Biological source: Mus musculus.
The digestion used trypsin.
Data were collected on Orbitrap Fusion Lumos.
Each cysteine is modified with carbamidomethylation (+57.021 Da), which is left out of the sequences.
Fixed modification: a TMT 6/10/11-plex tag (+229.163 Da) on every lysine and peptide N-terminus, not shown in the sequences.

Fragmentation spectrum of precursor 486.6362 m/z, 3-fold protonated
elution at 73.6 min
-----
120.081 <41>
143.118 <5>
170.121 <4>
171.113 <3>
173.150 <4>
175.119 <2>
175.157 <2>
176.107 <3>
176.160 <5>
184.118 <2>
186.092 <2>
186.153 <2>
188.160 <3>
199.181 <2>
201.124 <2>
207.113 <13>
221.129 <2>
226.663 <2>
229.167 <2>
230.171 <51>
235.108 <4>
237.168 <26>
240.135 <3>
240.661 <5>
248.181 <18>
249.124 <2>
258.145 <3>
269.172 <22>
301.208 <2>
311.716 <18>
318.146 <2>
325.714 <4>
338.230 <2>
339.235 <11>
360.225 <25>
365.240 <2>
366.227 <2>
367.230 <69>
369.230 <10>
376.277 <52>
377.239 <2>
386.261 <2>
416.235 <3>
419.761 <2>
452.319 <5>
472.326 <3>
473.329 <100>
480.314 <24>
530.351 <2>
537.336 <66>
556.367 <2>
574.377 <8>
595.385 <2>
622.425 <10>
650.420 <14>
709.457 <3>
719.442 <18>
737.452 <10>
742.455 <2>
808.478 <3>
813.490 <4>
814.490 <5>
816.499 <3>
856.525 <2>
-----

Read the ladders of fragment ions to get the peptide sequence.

Precursor record: m/z 486.6362 | charge 3+ | neutral mass 1456.887 Da.

From a start of water plus a proton (19.018), the y ions read from the C-terminal end:
y1 376.277: +357.259 = K(+229.16)
y2 473.329: +97.052 = P
y3 574.377: +101.048 = T
y5 808.478: +234.101 = possibly A + Y, or F + S, or H + P (order not shown)
MH+ minus the last y ion: 649.42 = a gap, left open

Stepping through the b ions from the N-terminus, beginning from a proton (1.007):
b1 367.230: +366.223 = H with the terminal +229.16
b2 480.314: +113.084 = L/I
b3 537.336: +57.022 = G
b4 650.420: +113.084 = L/I
b5 737.452: +87.032 = S

Joining the ladders at b 737.452 and y 574.377: 147.07 = F

HIGISFTPK, calculated mass 1456.881 Da, is the peptide that was matched. The masses do not tell L from I, so that choice is not read from the ladders.

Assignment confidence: confident
Ions assigned:
376.277: y1
473.329: y2
237.168: y2++
574.377: y3
808.478: y5
367.230: b1
184.118: b1++
480.314: b2
240.661: b2++
537.336: b3
269.172: b3++
650.420: b4
325.714: b4++
737.452: b5
369.230: b5++
556.367: y3-H2O
719.442: b5-H2O
360.225: b5-H2O++
339.235: a1
452.319: a2
622.425: a4
709.457: a5
143.118: int(IG-CO)
171.113: int(IG)
201.124: int(IS)
207.113: int(SF-CO)
221.129: int(FT-CO)
235.108: int(SF)
240.135: int(GIS-H2O)
249.124: int(FT)
258.145: int(GIS)
120.081: imm(F)
230.171: intact tag